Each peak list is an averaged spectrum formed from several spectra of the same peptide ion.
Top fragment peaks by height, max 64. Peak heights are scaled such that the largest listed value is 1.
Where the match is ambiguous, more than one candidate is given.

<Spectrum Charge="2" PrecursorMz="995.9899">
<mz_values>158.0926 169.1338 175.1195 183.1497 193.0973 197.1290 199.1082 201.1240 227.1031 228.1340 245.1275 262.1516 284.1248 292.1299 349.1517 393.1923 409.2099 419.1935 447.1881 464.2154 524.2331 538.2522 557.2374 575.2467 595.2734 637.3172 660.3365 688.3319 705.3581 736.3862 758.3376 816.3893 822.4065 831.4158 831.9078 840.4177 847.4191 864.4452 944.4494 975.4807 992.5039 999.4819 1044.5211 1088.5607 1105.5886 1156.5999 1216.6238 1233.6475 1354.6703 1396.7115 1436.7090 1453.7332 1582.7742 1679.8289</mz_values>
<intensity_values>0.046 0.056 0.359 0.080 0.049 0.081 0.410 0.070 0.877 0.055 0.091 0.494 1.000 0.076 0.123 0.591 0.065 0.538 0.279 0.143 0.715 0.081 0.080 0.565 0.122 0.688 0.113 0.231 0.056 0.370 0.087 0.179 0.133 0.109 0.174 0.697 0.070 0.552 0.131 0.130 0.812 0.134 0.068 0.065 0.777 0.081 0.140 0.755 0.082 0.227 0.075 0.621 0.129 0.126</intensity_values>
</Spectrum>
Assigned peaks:
y1: 175.12
y2: 262.15
y3: 393.19
y4: 524.23
y5: 637.32
y6: 736.39
y7: 864.45
y8: 992.50
y9: 1105.59
y10: 1233.65
y11: 1396.71
y12: 1453.73
y13: 1582.77
y14: 1679.83
y14^2: 840.42
b4: 409.21
b5: 538.25
b6: 595.27
b7: 758.34
b9: 999.48
b12: 1354.67
y1-NH3: 158.09
y2-NH3: 245.13
y7-NH3: 847.42
y8-NH3: 975.48
y9-NH3: 1088.56
y10-NH3: 1216.62
y12-NH3: 1436.71
y14-H2O^2: 831.42
y14-NH3^2: 831.91
VP-CO internal: 169.13
VP internal: 197.13
PE-CO internal: 199.11
TV internal: 201.12
PE internal: 227.10
QV internal: 228.13
PEG internal: 284.12
YQ internal: 292.13
GYQ internal: 349.15
PEGY internal: 447.19
PEGYQ internal: 575.25
PEGYQL internal: 688.33
Match: Q[-17.0265]TVPEGYQLQQVLMMSR, 99%
PTMs: cyclisation to pyroglutamate on Q1 | Formula: C86H139N23O27S2 | Monoisotopic mass: 1989.9652 Da | Bonds covered: 14 of 16 | From protein: Glucose-1-phosphatase (agp, P19926) | Protein positions: 23-39

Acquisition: The sample material stems from Escherichia coli. Note that fragmentation was by HCD.